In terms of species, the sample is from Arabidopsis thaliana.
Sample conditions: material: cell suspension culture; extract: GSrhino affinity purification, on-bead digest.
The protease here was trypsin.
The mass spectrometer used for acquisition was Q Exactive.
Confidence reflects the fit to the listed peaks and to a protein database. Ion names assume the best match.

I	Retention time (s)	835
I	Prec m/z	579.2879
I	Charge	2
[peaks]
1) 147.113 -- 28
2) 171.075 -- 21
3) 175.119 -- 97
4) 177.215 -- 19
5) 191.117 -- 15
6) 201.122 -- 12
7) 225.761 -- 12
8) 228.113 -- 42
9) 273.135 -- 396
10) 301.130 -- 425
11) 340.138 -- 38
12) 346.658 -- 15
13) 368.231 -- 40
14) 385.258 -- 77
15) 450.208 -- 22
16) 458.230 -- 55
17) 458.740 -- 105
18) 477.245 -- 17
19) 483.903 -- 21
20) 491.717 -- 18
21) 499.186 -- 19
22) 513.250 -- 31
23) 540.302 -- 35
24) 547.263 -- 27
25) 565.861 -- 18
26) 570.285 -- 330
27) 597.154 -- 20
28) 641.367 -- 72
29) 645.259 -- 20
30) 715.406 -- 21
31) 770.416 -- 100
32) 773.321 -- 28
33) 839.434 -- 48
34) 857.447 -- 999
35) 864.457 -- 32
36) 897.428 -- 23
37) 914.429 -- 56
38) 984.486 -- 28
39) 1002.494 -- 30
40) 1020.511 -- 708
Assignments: {"y(1) +R": 175.119, "y(3) +PL": 385.258, "y(5) +QQ": 641.367, "y(6) +E": 770.416, "y(7) +S": 857.447, "y(8) +Y": 1020.511, "b(2) +HY": 301.130, "b(5) +SEQ": 645.259, "b(6) +Q": 773.321, "y(3)-NH3": 368.231, "y(7)-H2O": 839.434, "y(8)-H2O": 1002.494, "a(2)": 273.135, "p-H2O^2": 570.285}
Shortlist: {"HYSEQQPLR": "99%"}
Mods: none
Formula: C50H76N16O16
Calculated monoisotopic mass: 1156.5625 Da
Intensity explained: 82%
Bond coverage: 7 of 8
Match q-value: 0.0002
Neutral mass: 1156.561 Da
Residues whose order the peaks leave open: P7-L8